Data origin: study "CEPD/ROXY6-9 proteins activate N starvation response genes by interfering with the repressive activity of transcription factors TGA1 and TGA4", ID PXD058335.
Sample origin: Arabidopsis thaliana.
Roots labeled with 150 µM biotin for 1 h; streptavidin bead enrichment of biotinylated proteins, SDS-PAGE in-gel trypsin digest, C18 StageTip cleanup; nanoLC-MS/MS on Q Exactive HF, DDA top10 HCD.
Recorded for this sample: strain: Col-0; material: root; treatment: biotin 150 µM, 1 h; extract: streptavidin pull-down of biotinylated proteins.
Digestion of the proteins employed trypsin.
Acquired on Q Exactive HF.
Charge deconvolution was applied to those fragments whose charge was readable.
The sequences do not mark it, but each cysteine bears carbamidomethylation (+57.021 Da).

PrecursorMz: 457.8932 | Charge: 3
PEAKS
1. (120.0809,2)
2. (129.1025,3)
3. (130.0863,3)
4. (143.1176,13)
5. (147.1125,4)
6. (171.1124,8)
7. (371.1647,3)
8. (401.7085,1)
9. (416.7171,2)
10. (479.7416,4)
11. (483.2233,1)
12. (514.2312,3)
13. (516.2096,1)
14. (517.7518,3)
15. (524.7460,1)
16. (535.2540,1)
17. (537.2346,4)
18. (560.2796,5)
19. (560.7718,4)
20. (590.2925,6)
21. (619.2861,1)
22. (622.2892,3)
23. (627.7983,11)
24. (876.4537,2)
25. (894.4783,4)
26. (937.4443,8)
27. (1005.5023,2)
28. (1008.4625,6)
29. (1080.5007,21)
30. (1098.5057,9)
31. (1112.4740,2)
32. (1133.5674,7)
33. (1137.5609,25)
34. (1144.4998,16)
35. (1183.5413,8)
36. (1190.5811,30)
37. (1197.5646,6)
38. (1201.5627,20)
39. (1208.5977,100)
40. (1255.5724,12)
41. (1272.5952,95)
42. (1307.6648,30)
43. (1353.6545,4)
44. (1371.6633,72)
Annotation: nothing assigned
Call: no peptide assigned